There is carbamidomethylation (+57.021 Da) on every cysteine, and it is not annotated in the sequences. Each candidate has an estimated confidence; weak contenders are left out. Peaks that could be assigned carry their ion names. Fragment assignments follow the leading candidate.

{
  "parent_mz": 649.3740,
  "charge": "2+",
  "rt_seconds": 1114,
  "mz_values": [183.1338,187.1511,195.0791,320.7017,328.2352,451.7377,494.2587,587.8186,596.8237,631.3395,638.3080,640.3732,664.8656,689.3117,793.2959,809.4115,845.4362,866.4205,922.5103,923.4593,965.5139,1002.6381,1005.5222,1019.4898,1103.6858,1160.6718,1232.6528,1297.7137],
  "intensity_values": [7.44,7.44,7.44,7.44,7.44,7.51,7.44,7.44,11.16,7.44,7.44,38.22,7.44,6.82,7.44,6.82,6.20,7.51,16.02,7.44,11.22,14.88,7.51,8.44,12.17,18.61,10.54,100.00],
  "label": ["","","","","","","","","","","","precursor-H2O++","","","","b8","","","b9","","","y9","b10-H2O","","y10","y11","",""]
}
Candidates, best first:
  HGTTLVEAITKK (strong, 90%)
Modified residues: none
Formula: C57H100N16O18
Precursor mass error: -5.2 ppm
Order not fixed by the main ion series: T4-A8, T10-K12

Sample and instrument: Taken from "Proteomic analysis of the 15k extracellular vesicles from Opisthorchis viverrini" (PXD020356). Biological source: Opisthorchis viverrini. 15k EVs trypsin-shaved for surface peptides; sonicated to release cargo; pellet solubilised in Triton X-100/SDS for membrane proteins; SDS-PAGE in-gel digestion; Zip-Tip desalting; nanoLC C18 3-40% acetonitrile gradient; TripleTOF 6600 positive-mode IDA. Recorded for this sample: material: extracellular vesicles pelleting at 15,000 g (microvesicles); extract: EV cargo (luminal) proteins. Proteins were cut into peptides with trypsin. Mass spectrometer: TripleTOF 6600.